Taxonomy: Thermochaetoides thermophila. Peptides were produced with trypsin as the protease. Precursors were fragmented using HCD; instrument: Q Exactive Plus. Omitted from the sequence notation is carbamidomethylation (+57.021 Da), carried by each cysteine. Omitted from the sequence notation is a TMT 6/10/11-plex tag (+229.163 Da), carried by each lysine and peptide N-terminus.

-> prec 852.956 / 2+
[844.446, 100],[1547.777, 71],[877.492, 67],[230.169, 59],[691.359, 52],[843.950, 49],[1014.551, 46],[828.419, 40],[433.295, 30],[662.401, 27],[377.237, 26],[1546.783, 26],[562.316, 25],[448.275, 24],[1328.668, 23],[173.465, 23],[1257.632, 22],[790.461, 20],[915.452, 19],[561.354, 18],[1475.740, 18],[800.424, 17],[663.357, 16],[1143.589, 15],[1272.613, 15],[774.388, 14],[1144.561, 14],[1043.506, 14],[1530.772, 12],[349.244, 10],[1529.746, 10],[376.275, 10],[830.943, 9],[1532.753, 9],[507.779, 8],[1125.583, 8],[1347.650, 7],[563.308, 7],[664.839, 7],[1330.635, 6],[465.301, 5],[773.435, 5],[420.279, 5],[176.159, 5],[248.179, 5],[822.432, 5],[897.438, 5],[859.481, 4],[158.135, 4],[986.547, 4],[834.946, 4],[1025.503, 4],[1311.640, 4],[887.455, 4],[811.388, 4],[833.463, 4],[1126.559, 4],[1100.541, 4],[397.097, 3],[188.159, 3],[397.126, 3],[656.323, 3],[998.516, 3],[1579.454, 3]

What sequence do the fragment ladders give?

Precursor record: m/z 852.956 | charge 2+ | neutral mass 1703.897 Da.

y-ion ladder, read starting at the C-terminus, from H2O plus a proton (19.018):
y1 376.275: +357.257 = K(+229.16)
y2 433.295: +57.020 = G
y3 561.354: +128.059 = Q
y4 662.401: +101.047 = T
y5 790.461: +128.060 = Q
y6 877.492: +87.031 = S
y7 1014.551: +137.059 = H
y8 1143.589: +129.038 = E
y9 1257.632: +114.043 = N
y10 1328.668: +71.036 = A
What remains between the final y ion and the whole peptide (MH+)? 376.24 = F with the terminal +229.16

b ions: N-terminus first, starting mass one proton (1.007):
b1 377.237: +376.230 = F with the terminal +229.16
b2 448.275: +71.038 = A
b3 562.316: +114.041 = N
b4 691.359: +129.043 = E
b5 828.419: +137.060 = H
b6 915.452: +87.033 = S
b7 1043.506: +128.054 = Q
b8 1144.561: +101.055 = T
b9 1272.613: +128.052 = Q
MH+ - H2O - last b ion: 414.28 = a gap that could be G + K(+229.16)

Result: FANEHSQTQGK, 1703.900 Da (calculated).

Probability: 0.99
What each peak is:
* 230.17 = tag ion
* 349.24 = a1
* 376.28 = y1
* 377.24 = b1
* 420.28 = a2
* 433.30 = y2
* 448.28 = b2
* 507.78 = y7++
* 561.35 = y3
* 562.32 = b3
* 662.40 = y4
* 664.84 = y10++
* 691.36 = b4
* 773.44 = y5-NH3
* 790.46 = y5
* 800.42 = a5
* 811.39 = b5-NH3
* 828.42 = b5
* 843.95 = precursor-H2O++
* 844.45 = precursor-NH3++
* 859.48 = y6-H2O
* 877.49 = y6
* 887.46 = a6
* 897.44 = b6-H2O
* 915.45 = b6
* 1014.55 = y7
* 1025.50 = b7-H2O
* 1043.51 = b7
* 1125.58 = y8-H2O
* 1143.59 = y8
* 1144.56 = b8
* 1257.63 = y9
* 1272.61 = b9
* 1328.67 = y10